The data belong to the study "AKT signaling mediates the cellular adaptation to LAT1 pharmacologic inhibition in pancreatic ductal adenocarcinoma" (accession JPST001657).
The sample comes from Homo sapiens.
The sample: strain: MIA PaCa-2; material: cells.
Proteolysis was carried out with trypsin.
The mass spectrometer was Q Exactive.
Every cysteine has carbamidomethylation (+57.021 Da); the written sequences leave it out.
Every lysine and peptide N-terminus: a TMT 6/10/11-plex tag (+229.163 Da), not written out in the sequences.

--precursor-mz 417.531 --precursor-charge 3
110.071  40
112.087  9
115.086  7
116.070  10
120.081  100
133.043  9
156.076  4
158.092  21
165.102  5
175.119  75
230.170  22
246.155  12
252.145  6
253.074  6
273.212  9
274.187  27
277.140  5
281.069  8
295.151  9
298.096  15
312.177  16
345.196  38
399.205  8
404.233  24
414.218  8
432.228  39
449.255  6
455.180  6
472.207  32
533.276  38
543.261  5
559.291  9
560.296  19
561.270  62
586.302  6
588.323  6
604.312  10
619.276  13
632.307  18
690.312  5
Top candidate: DSEAFCHR
Estimated confidence: 99%
Mods: only the fixed ones
Formula: C49[13C]4H80N15[15N]O17S
Calculated mass: 1249.5713 Da
Share of listed intensity explained: 80%
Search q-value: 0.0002
Source protein: Cartilage-associated protein (CRTAP, O75718)
Location: 79-86
Labelled peaks:
120.081 Imm-F
175.119 y1
561.270 b3
110.071 Imm-H
432.228 b2
345.196 b1
533.276 a3
472.207 y3
404.233 a2
230.170 whole tag
158.092 y1-NH3
632.307 b4
312.177 y2
298.096 int(CH)
619.276 y4
604.312 a4
133.043 Imm-C(cam)
112.087 Imm-R-NH3
295.151 y2-NH3
414.218 b2-H2O
455.180 y3-NH3
690.312 y5
543.261 b3-H2O